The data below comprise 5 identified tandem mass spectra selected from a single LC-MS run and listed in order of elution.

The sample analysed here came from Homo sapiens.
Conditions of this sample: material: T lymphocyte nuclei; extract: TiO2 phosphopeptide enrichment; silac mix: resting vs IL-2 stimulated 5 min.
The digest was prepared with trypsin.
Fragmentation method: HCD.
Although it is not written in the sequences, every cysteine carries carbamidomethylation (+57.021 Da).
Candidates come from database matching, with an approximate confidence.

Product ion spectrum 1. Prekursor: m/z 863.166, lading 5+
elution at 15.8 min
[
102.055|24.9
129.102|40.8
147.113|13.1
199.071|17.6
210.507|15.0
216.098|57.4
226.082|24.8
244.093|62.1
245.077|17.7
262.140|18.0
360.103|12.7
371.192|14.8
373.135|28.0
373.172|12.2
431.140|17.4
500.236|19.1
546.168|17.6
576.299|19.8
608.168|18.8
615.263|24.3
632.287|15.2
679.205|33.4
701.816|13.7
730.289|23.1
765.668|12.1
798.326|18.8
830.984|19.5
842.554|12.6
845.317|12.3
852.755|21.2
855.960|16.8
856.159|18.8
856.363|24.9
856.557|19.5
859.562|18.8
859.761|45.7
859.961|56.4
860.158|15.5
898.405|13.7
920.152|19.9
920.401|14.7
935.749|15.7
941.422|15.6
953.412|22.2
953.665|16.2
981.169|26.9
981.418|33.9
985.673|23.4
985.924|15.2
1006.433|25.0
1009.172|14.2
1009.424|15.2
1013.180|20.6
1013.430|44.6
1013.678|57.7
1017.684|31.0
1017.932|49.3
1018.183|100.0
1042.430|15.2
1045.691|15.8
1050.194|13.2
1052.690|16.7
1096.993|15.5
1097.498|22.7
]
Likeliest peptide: NEEEDQKEDEEDQNEEKGEAGKEDKDEKGEEDGKEDK with an M+1 precursor (very likely)
Theoretical neutral mass: 4309.7862 Da | Share of listed intensity explained: 35% | Cleavages seen: 9 of 36
Peak labels: imm. E 102.06, y1-H2O+ 129.10, y1+ 147.11, a2+ 216.10, b2-H2O+ 226.08, b2+ 244.09, y2+ 262.14, b3+ 373.14, y3-H2O+ 373.17, int(GEED) 431.14, y5+ 576.30, y11++ 632.29, precursor-NH3^5 859.56, precursor-NH3^5 iso1 859.76, precursor-NH3^5 iso2 859.96, precursor-NH3^5 iso3 860.16, y24+++ 898.41, y9+ 1006.43, y20++ 1096.99, y20++ iso1 1097.50

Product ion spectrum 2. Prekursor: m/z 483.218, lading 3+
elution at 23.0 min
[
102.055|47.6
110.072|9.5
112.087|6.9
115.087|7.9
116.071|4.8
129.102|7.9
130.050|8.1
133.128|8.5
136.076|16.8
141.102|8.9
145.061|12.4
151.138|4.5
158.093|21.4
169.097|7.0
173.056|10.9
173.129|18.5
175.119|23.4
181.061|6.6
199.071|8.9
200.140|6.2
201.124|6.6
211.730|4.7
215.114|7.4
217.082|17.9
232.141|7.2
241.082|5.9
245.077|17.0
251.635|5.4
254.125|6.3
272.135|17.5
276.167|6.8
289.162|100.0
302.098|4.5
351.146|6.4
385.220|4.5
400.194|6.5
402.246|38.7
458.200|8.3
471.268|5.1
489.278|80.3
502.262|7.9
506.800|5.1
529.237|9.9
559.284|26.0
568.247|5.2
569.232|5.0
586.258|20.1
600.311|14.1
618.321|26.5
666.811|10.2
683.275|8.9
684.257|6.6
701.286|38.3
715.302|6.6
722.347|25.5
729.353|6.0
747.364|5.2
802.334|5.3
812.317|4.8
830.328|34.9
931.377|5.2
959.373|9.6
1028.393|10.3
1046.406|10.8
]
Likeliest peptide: N(deam)GERQDEESLGGR (near certain)
Theoretical neutral mass: 1446.6335 Da | Share of listed intensity explained: 78% | Cleavages seen: 12 of 12
Peak labels: imm. E 102.06, imm. R-NH3 112.09, a2+ 145.06, y1-NH3+ 158.09, b2+ 173.06, int(SL-CO) 173.13, y1+ 175.12, int(ES-H2O) 199.07, int(SL) 201.12, y2-NH3+ 215.11, int(ES) 217.08, y2+ 232.14, int(DE) 245.08, y3-NH3+ 272.14, y3+ 289.16, b3+ 302.10, b6++ 351.15, y4-NH3+ 385.22, int(RQD) 400.19, y4+ 402.25, b4+ 458.20, y5-H2O+ 471.27, y5+ 489.28, int(ERQD) 529.24, b5-H2O+ 568.25, b5-NH3+ 569.23, b5+ 586.26, y6-H2O+ 600.31, y6+ 618.32, y12++ 666.81, b6-H2O+ 683.28, b6-NH3+ 684.26, b6+ 701.29, y7-H2O+ 729.35, y7+ 747.36, a7+ 802.33, b7-H2O+ 812.32, b7+ 830.33, a8+ 931.38, b8+ 959.37, b9-H2O+ 1028.39, b9+ 1046.41

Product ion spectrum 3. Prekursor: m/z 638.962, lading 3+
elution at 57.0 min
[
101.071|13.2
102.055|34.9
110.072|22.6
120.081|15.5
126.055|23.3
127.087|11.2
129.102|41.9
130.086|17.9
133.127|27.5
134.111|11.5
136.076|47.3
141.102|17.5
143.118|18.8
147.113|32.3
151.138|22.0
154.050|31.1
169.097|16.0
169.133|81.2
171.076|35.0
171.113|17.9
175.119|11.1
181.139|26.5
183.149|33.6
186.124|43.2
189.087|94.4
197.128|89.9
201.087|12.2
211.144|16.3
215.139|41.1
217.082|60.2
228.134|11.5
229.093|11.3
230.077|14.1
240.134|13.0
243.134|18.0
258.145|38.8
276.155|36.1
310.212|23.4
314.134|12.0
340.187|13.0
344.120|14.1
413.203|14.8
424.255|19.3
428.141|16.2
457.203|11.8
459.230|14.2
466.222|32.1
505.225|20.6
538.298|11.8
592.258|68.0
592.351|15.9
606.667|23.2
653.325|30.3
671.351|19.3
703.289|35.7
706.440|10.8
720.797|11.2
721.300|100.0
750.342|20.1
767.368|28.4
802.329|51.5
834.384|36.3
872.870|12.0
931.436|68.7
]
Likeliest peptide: SEPVINNDNPLESNDEK with an M+1 precursor (very likely)
Theoretical neutral mass: 1912.8650 Da | Share of listed intensity explained: 47% | Cleavages seen: 10 of 16
Peak labels: imm. E 102.06, y1-H2O+ 129.10, y1-NH3+ 130.09, y1+ 147.11, a2+ 189.09, b2+ 217.08, y2-H2O+ 258.15, y2+ 276.16, int(PVI) 310.21, b3+ 314.13, int(PLE) 340.19, int(NND) 344.12, b4+ 413.20, int(PVIN) 424.26, int(INND) 457.20, y8++ 466.22, y4+ 505.23, int(PVINN) 538.30, y5+ 592.26, int(PVINND) 653.33, y6-H2O+ 703.29, y6+ 721.30, y7+ 834.38, y8+ 931.44

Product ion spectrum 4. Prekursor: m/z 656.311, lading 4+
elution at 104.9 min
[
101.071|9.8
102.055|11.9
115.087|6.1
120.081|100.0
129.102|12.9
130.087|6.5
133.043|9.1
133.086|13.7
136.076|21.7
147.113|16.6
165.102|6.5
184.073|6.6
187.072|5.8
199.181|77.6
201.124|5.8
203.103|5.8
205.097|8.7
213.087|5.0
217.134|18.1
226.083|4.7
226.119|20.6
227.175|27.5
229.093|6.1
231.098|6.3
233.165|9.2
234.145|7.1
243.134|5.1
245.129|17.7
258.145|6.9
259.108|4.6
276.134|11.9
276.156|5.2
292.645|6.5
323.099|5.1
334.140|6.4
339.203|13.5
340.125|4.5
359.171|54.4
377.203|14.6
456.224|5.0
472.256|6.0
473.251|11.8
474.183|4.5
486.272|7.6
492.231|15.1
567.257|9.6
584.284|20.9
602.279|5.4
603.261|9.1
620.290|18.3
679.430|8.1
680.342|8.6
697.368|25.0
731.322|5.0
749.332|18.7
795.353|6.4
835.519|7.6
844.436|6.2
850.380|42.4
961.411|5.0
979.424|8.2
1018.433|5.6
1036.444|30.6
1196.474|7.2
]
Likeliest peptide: LLPFNPQLFQNNCGETEQDTEK (near certain)
Theoretical neutral mass: 2621.2068 Da | Share of listed intensity explained: 80% | Cleavages seen: 11 of 21
Peak labels: imm. Q 101.07, imm. E 102.06, imm. F 120.08, y1-H2O+ 129.10, y1-NH3+ 130.09, imm. C(cam) 133.04, y1+ 147.11, int(GE) 187.07, a2+ 199.18, int(ET-CO) 203.10, int(ET-H2O) 213.09, int(PF-CO) 217.13, int(PQ) 226.12, b2+ 227.18, int(NN) 229.09, int(ET) 231.10, int(PF) 245.13, y2-H2O+ 258.15, int(FQ) 276.13, y2+ 276.16, int(PQL) 339.20, int(PFN) 359.17, y3+ 377.20, int(PFNP) 456.22, int(LPFN) 472.26, int(TEQD) 474.18, int(PQLF) 486.27, y4+ 492.23, int(PFNPQ) 584.28, y5-H2O+ 602.28, y5-NH3+ 603.26, y5+ 620.29, int(PFNPQL) 697.37, y6-H2O+ 731.32, y6+ 749.33, y7+ 850.38, y8-H2O+ 961.41, y8+ 979.42, y9-H2O+ 1018.43, y9+ 1036.44, y10+ 1196.47

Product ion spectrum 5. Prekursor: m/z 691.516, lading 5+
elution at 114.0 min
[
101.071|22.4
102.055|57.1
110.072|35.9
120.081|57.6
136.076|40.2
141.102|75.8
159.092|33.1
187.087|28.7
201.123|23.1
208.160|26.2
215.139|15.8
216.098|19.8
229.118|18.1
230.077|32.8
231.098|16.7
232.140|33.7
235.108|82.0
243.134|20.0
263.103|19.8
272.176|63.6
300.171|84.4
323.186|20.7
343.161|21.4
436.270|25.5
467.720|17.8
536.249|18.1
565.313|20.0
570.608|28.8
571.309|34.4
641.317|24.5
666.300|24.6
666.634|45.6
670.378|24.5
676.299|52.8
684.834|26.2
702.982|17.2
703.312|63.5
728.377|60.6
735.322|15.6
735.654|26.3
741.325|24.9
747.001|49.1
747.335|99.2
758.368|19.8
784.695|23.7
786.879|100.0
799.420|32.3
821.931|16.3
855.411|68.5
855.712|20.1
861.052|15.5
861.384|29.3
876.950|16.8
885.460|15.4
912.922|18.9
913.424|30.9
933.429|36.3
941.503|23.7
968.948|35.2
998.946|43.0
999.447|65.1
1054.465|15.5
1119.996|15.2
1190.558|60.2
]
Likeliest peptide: LWLDNTENDLNQGDDHGFSPLHWACREGR with an M+1 precursor (very likely)
Theoretical neutral mass: 3451.5388 Da | Share of listed intensity explained: 53% | Cleavages seen: 14 of 28
Peak labels: imm. Q 101.07, imm. E 102.06, imm. H 110.07, imm. F 120.08, imm. W 159.09, y2+ 232.14, a2+ 272.18, b2+ 300.17, int(LDN) 343.16, y7++ 467.72, y8++ 536.25, y14+++ 570.61, y10++ 641.32, y17+++ 666.30, y17+++ iso1 666.63, y11++ 684.83, y19+++ 747.00, y19+++ iso1 747.34, y12++ 758.37, y20+++ 784.70, y13++ 786.88, y14++ 855.41, y22+++ 861.05, y22+++ iso1 861.38, y15++ 912.92, y15++ iso1 913.42, y17++ 998.95, y17++ iso1 999.45, y8-NH3+ 1054.47, y19++ 1120.00